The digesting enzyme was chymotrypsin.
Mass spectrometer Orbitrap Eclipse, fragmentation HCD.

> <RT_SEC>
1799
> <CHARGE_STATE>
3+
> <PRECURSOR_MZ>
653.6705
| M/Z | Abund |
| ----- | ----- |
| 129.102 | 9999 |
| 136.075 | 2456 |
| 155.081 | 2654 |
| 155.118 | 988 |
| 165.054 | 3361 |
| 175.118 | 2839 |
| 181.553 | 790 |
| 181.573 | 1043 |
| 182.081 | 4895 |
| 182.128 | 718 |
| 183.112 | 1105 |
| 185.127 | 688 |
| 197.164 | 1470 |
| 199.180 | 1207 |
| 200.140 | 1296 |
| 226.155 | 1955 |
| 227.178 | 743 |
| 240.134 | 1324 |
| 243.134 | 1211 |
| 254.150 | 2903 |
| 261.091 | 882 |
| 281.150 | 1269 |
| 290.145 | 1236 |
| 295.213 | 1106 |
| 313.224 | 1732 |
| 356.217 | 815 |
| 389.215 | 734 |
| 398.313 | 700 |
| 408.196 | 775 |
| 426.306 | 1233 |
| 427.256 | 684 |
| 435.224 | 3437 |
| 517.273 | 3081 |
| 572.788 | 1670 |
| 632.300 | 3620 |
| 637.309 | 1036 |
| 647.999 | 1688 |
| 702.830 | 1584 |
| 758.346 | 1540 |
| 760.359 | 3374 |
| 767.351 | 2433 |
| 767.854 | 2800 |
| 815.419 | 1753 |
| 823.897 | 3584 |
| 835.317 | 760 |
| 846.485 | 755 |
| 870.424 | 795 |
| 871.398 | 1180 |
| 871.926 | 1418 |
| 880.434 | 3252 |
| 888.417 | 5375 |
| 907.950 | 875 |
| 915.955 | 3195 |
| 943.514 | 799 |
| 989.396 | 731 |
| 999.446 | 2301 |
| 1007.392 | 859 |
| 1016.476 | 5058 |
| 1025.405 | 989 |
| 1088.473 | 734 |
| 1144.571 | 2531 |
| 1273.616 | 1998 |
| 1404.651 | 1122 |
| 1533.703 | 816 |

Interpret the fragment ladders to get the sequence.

Precursor neutral mass is 1957.990 Da (m/z 653.6705, charge state 3+).

y series, read from the C-terminus, starting from water plus a proton (19.018):
y1 175.118: +156.100 = R
y2 290.145: +115.027 = D
y3 389.215: +99.070 = V
y4 517.273: +128.058 = Q
y5 632.300: +115.027 = D
y6 760.359: +128.059 = Q
y7 888.417: +128.058 = Q
y8 1016.476: +128.059 = Q
y9 1144.571: +128.095 = K
y10 1273.616: +129.045 = E
y11 1404.651: +131.035 = M
y12 1533.703: +129.052 = E
Remaining mass between the last y ion and MH+: 425.29 = a gap of unknown composition

Starting from a proton (1.007), the b series reads from the N-terminus:
b2 200.140: +199.133 = tentatively A + K, order unknown
b3 313.224: +113.084 = L/I
b4 426.306: +113.082 = L/I

The steps fix [199.133 Da]LLEMEKQQQDQVDR, where a mass stands for residues that they leave open. Leu and Ile weigh the same, so both are written L.

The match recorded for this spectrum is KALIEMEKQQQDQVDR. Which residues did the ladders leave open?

199.133: KA, 199.132 by calculation
Its calculated mass is 1957.989 Da, and the precursor gives 1957.990.

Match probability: 99%
Peak assignments: {"175.12": "y1", "290.15": "y2", "389.22": "y3", "517.27": "y4", "632.30": "y5", "760.36": "y6", "888.42": "y7", "1016.48": "y8", "1144.57": "y9", "572.79": "y9^2+", "1273.62": "y10", "637.31": "y10^2+", "1404.65": "y11", "702.83": "y11^2+", "1533.70": "y12", "767.35": "y12^2+", "823.90": "y13^2+", "880.43": "y14^2+", "915.96": "y15^2+", "200.14": "b2", "313.22": "b3", "426.31": "b4", "871.40": "y7-NH3", "999.45": "y8-NH3", "758.35": "y12-H2O^2+", "871.93": "y14-NH3^2+", "182.13": "b2-H2O", "183.11": "b2-NH3", "295.21": "b3-H2O", "398.31": "a4", "648.00": "prec-NH3^3+", "185.13": "internal AL", "199.18": "internal LI-CO", "227.18": "internal LI", "243.13": "internal IE", "261.09": "internal EM", "356.22": "internal LIE", "427.26": "internal ALIE", "767.85": "y12^2+ 13C"}